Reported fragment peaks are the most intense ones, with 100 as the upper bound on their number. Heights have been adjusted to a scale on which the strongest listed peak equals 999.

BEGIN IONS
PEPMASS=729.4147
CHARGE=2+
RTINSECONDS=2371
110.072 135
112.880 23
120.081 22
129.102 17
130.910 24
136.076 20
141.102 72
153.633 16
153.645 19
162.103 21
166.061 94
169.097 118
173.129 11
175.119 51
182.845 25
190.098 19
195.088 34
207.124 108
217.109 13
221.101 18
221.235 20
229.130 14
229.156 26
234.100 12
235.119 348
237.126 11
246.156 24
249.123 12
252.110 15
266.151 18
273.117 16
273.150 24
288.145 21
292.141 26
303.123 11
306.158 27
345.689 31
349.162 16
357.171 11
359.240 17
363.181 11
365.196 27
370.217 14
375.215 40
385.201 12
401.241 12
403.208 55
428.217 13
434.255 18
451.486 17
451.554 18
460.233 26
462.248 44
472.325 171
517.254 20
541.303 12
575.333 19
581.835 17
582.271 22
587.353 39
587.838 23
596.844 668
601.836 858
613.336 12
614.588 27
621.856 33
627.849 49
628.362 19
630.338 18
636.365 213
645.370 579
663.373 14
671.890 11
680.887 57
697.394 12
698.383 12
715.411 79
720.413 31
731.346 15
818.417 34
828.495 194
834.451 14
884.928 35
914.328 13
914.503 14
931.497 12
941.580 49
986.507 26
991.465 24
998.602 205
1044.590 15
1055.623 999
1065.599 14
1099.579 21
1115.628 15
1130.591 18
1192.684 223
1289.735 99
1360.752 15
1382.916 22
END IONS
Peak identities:
mz,ion
175.119,y1 +R
246.156,y2 +A
359.240,y3 +I
472.325,y4 +L
587.353,y5 +D
715.411,y6 +Q
828.495,y7 +L
941.580,y8 +I
998.602,y9 +G
1055.623,y10 +G
1192.684,y11 +H
596.844,y11^2+
1289.735,y12 +P
645.370,y12^2+
680.887,y13^2+ +A
169.097,b2 +PA
266.151,b3 +P
403.208,b4 +H
460.233,b5 +G
517.254,b6 +G
630.338,b7 +I
986.507,b10 +LQD
229.130,y2-NH3
697.394,y6-H2O
698.383,y6-NH3
587.838,y11-H2O^2+
636.365,y12-H2O^2+
671.890,y13-H2O^2+
385.201,b4-H2O
141.102,a2
375.215,a4
720.413,p-H2O^2+
195.088,internal HG
207.124,internal PH-CO
235.119,internal PH
252.110,internal HGG
292.141,internal PHG
306.158,internal APH
349.162,internal PHGG
363.181,internal APHG
365.196,internal HGGI
462.248,internal PHGGI
575.333,internal PHGGIL
110.072,immonium H
Ranked matches: {"PAPHGGILQDLIAR": "confident, 99%"}
PTMs: none
Monoisotopic mass: 1456.8150 Da
Mass error: -0.1 ppm
Backbone bonds with an ion: 13 of 13
Organism: Saccharomyces cerevisiae
Measured neutral mass: 1456.815 Da

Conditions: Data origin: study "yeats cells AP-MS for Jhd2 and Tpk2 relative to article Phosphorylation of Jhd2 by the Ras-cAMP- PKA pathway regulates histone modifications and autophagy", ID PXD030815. organism=Saccharomyces cerevisiae. Sample details: material: affinity-purified protein complexes from cell lysate; medium: YPD rich medium; time: grown to OD600 1.0; extract: anti-FLAG or IgG bead affinity purification, on-bead trypsin digest. Proteins were digested with trypsin. Spectra from Q Exactive HF, fragmentation method HCD.